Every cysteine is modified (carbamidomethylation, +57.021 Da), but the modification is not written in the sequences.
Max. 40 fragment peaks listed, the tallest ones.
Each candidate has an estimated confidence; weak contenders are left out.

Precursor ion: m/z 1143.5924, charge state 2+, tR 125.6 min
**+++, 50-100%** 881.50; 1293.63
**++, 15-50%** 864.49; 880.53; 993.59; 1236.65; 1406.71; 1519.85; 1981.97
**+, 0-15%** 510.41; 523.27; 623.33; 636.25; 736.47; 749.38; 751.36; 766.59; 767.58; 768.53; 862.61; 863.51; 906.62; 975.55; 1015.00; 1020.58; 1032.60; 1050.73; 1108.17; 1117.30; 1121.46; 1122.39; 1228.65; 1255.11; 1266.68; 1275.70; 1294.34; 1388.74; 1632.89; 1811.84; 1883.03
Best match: EQPDALLILGDTNSCLAAVSAK (good, 90%)
Molecular formula: C97H164N26O35S
Error: +5.7 ppm
Share of listed intensity explained: 69%
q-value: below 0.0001
Protein match: Capsular polysaccharide synthesis enzyme CapG (capG, A0A0H3K5M7)
Residues the ladder does not order: E1-Q2, P3-L6, S14-A17, S20-K22
Assignments: b5-H2O (523.27), b6-H2O (636.25), b7-H2O (749.38), b7 (767.58), b8-H2O (862.61), b8-NH3 (863.51), y17-H2O++ (864.49), b8 (880.53), y9 (906.62), b9-H2O (975.55), b9 (993.59), y20++ (1015.00), y10 (1020.58), b10-H2O (1032.60), b10 (1050.73), y11 (1121.46), y11 isotope (1122.39), y12 (1236.65), b12 (1266.68), y13-H2O (1275.70), y13 (1293.63), y14-H2O (1388.74), y14 (1406.71), y15 (1519.85), y16 (1632.89), b17 (1811.84), b18 (1883.03), b19 (1981.97)

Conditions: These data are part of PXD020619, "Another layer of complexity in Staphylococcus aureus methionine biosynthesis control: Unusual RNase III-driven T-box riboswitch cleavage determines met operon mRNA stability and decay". This sample is of Staphylococcus aureus subsp. aureus str. Newman origin. Recorded for this sample: strain: Newman; material: cells; medium: chemically defined medium without methionine; treatment: methionine addition after methionine deprivation; dose: 10 mM methionine; time: 240 min after methionine addition; method: Orbitrap Elite, label-free. The proteins were cleaved with trypsin. Fragmentation by CID. Expect fragment mass errors of up to 0.5 m/z.